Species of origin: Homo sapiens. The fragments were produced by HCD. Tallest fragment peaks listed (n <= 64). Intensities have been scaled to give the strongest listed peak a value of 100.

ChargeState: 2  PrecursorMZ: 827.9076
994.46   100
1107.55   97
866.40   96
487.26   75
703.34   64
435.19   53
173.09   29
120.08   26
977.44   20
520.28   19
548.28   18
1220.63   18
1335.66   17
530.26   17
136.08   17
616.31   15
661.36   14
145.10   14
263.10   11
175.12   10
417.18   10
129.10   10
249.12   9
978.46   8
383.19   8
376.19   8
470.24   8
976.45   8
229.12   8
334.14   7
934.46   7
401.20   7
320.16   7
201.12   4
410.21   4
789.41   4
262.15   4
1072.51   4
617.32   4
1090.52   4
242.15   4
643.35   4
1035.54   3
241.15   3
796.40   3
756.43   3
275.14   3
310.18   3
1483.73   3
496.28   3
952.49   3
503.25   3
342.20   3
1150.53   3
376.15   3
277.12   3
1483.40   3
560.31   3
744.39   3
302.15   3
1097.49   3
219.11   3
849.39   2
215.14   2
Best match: TAFDILQYSEPQSR (confidence 99%)
Elemental formula: C73H111N19O25
Calculated mass: 1653.7999 Da
Mass error: +0.5 ppm
Measured neutral mass: 1653.801 Da
Residues the ladder does not order: T1-A2, P11-Q12
Matched peaks:
120.08 immonium F
136.08 immonium Y
145.10 a2
173.09 b2
175.12 y1
201.12 int. DI-CO
219.11 int. AF
229.12 int. DI
242.15 int. LQ
262.15 y2
263.10 int. FD
302.15 b3-H2O
320.16 b3
334.14 int. AFD
342.20 int. DIL
376.19 int. FDI
417.18 b4-H2O
435.19 b4
470.24 y4-NH3
487.26 y4
520.28 a5
530.26 b5-H2O
548.28 b5
616.31 y5
643.35 b6-H2O
661.36 b6
703.34 y6
789.41 b7
866.40 y7
934.46 b8-H2O
976.45 y8-H2O
977.44 y8-NH3
994.46 y8
1090.52 y9-NH3
1107.55 y9
1220.63 y10
1335.66 y11